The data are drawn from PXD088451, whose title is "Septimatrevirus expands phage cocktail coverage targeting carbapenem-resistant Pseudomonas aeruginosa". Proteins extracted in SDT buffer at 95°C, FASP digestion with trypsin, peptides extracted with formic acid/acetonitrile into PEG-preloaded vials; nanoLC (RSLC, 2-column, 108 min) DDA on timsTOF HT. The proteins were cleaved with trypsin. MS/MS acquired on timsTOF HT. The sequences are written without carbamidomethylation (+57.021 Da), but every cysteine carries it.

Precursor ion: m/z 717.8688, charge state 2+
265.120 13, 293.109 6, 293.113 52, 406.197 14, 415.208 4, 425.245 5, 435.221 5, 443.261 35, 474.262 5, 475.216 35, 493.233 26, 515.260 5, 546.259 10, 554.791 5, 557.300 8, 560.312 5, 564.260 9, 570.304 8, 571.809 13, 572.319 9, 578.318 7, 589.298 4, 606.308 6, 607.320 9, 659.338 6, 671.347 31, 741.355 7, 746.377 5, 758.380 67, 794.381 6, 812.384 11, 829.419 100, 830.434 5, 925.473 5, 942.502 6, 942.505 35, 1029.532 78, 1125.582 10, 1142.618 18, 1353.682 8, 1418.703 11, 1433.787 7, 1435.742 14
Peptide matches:
1. YEISLASNNPQAK (prob. 99%)
PTMs: none | Formula: C62H99N17O22 | Error: +5.6 ppm | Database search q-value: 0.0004 | Protein match: Tail fiber protein (A0A6M4B7C7) | Residues: 62-74 | Observed mass: 1433.723 Da | Specificity: one end was not made by the enzyme | Residues whose order the peaks leave open: Y1-E2, P10-K13
Identified fragments: 443.261 (y4), 557.300 (y5), 671.347 (y6), 758.380 (y7), 829.419 (y8), 415.208 (y8²⁺), 942.502 (y9), 1029.532 (y10), 1142.618 (y11), 571.809 (y11²⁺), 293.113 (b2), 406.197 (b3), 493.233 (b4), 606.308 (b5), 741.355 (y7-NH3), 812.384 (y8-NH3), 925.473 (y9-NH3), 1125.582 (y11-NH3), 475.216 (b4-H2O), 659.338 (b6-H2O), 746.377 (b7-H2O), 265.120 (a2), 578.318 (a5)